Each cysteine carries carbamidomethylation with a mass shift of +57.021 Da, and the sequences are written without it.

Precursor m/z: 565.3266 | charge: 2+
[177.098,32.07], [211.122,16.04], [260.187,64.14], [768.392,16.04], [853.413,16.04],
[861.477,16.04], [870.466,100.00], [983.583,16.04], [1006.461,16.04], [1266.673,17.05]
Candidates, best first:
1) MKDRLPELK - 0.60
Neutral mass: 1128.639 Da
Fragment annotation:
260.19 y2
853.41 b7-17
870.47 b7

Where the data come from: enzyme=trypsin.